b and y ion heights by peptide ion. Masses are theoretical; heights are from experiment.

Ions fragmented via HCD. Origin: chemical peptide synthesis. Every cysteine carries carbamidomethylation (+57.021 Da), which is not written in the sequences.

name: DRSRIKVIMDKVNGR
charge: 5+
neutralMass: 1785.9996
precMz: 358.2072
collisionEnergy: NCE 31
Mz: [378.73, 445.25, 346.18, 175.12, 410.21, 688.37, 573.35, 287.18, 344.69, 258.14, 232.14, 428.26, 607.84, 819.41, 285.84, 484.80, 466.75, 314.68, 550.32, 405.56]
RelativeIntensity: [999, 799, 699, 500, 450, 420, 370, 340, 290, 240, 220, 210, 100, 90, 80, 80, 60, 50, 40, 30]
label: ["b6 2+", "y4", "y3", "y1", "y7 2+", "y6", "y5", "y5 2+", "y6 2+", "b4 2+", "y2", "b7 2+", "b10 2+", "y7", "b7 3+", "b8 2+", "y8 2+", "b5 2+", "b9 2+", "b10 3+"]

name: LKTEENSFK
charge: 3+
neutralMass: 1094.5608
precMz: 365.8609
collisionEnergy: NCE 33
Mz: [147.11, 381.21, 294.18, 495.26, 854.39, 242.19, 624.30, 753.34, 491.75, 343.23, 472.28, 601.32, 191.11]
RelativeIntensity: [999, 569, 500, 300, 250, 180, 150, 150, 80, 70, 50, 50, 30]
label: ["y1", "y3", "y2", "y4", "y7", "b2", "y5", "y6", "y8 2+", "b3", "b4", "b5", "y3 2+"]

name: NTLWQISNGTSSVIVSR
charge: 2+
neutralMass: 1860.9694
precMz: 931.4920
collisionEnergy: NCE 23
Mz: [1106.58, 756.40, 1219.66, 767.40, 262.15, 361.22, 1347.72, 905.51, 329.18, 474.30, 515.26, 1019.55, 643.32, 747.44, 1533.80, 216.10, 823.95, 848.48, 660.40, 843.44, 175.12, 573.37, 957.48, 1115.55, 1388.68, 1501.76, 1600.83]
RelativeIntensity: [999, 458, 458, 416, 375, 375, 375, 333, 291, 291, 291, 291, 250, 166, 166, 125, 125, 125, 83, 83, 42, 42, 42, 42, 42, 42, 42]
label: ["y11", "b6", "y12", "y14 2+", "y2", "y3", "y13", "y9", "b3", "y4", "b4", "y10", "b5", "y7", "y14", "b2", "y15 2+", "y8", "y6", "b7", "y1", "y5", "b8", "b10", "b13", "b14", "b15"]